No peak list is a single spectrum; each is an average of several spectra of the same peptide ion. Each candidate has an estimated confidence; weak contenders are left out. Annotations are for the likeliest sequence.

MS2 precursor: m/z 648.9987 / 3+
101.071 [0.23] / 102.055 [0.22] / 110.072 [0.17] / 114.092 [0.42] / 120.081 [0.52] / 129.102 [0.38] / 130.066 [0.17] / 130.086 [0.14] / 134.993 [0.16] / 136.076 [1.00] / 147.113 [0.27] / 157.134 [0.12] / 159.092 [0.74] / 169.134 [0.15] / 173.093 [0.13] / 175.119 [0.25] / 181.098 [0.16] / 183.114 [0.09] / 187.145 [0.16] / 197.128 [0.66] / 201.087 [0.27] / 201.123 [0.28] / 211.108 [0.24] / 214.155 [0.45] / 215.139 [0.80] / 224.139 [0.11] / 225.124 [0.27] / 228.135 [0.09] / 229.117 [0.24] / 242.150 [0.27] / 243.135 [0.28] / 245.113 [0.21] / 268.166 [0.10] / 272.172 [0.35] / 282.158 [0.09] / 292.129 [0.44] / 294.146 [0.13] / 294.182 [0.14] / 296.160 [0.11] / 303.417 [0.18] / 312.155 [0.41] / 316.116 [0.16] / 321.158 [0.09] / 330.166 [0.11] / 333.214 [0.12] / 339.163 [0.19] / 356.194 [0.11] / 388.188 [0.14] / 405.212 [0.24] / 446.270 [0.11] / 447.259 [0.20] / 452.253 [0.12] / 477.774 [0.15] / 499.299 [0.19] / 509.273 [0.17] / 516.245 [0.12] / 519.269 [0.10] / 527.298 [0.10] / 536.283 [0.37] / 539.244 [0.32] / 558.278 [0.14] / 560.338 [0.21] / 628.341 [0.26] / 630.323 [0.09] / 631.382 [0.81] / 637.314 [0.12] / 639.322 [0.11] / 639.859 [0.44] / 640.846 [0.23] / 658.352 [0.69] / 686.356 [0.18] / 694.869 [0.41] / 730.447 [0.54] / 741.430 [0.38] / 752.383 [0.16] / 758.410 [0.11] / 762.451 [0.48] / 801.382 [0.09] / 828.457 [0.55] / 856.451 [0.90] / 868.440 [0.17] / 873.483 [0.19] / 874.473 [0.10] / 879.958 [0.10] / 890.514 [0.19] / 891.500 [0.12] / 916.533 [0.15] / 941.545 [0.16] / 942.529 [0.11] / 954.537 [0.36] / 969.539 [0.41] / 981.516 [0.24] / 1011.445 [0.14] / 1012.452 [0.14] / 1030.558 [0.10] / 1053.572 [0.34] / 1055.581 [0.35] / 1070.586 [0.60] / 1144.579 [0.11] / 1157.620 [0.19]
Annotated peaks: 447.26 y4; 224.14 y4++; 560.34 y5; 631.38 y6; 730.45 y7; 916.53 y8; 1030.56 y9; 1144.58 y10; 694.87 y12++; 752.38 y13++; 242.15 b2; 801.38 b7; 686.36 y12-NH3++; 225.12 b2-NH3; 296.16 b3-NH3; 539.24 b5-H2O; 1011.45 b9-H2O; 1012.45 b9-NH3; 101.07 a1; 214.16 a2; 316.12 internal AED; 102.06 Imm-E; 120.08 Imm-F; 159.09 Imm-W
Ranking: {"QLAEDPFNNWVALN(deam)KKG": 0.99}
Modifications: deamidation on N14; Formula: C88H133N23O27; Protein match: Small ribosomal subunit protein bS1 (rpsA, P0AG67)

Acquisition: Organism(s): Escherichia coli. MS2 fragmentation method: HCD.